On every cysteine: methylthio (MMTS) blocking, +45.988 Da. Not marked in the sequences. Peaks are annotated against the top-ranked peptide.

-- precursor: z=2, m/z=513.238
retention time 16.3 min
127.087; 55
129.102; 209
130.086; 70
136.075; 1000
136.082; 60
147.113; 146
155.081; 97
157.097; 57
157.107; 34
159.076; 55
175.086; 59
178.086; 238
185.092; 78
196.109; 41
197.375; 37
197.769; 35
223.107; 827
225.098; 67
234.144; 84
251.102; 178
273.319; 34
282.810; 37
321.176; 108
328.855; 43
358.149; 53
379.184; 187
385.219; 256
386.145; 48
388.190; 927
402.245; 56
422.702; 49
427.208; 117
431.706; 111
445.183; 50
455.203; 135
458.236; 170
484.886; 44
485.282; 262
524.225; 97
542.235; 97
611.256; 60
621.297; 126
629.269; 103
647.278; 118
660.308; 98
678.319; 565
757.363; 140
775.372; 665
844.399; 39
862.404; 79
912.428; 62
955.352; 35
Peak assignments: 147.113 y1 | 234.144 y2 | 321.176 y3 | 458.236 y4 | 621.297 y5 | 678.319 y6 | 775.372 y7 | 388.190 y7++ | 862.404 y8 | 431.706 y8++ | 251.102 b2 | 129.102 y1-H2O | 130.086 y1-NH3 | 660.308 y6-H2O | 757.363 y7-H2O | 379.184 y7-H2O++ | 844.399 y8-H2O | 422.702 y8-H2O++ | 223.107 a2 | 127.087 int PG-CO | 155.081 int PG | 157.097 int SP-CO | 185.092 int SP | 225.098 int HS | 358.149 int GYH | 445.183 int GYHS | 455.203 int PGYH | 542.235 int PGYHS | 629.269 int PGYHSS | 136.075 immonium Y
Shortlist: {"YSPGYHSSK": "99%"}
Molecular formula: C46H64N12O15
Theoretical neutral mass: 1024.4614 Da
Bond coverage: 8 of 8

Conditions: Species of origin: Marchantia polymorpha. Proteolysis was carried out with trypsin. Data were collected with HCD fragmentation on Orbitrap Exploris 480.